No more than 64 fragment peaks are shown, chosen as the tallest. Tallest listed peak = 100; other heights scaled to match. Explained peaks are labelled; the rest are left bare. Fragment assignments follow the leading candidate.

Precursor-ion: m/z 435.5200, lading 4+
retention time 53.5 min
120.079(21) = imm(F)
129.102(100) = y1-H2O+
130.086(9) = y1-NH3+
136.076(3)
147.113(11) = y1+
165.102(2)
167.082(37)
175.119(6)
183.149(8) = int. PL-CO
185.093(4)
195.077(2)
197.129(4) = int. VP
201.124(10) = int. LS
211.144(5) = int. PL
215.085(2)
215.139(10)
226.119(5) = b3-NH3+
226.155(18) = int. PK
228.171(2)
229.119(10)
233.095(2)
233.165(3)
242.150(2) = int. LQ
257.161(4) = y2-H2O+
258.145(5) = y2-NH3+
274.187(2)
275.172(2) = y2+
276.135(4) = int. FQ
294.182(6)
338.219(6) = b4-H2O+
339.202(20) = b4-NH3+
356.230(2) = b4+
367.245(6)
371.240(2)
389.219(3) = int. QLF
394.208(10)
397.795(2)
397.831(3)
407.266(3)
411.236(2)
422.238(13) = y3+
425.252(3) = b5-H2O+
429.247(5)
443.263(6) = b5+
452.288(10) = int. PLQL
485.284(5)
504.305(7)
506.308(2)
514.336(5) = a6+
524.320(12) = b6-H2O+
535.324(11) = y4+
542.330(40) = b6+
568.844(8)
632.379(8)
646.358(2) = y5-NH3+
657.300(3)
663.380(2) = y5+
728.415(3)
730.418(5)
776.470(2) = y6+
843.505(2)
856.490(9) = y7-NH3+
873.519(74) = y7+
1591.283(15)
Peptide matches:
* GGKLSVVPKPLQLFQK: 0.99
Elemental formula: C82H139N21O20; Precursor error: +0.2 ppm; Cleavages seen: 10 of 15; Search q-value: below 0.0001; Measured neutral mass: 1738.051 Da; Order not fixed by the main ion series: G1-L4, V7-K9

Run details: Species sampled: Schistosoma mansoni. The sample: material: esophageal fragment; time: adult, 45 days after mouse infection. Cleaved with trypsin.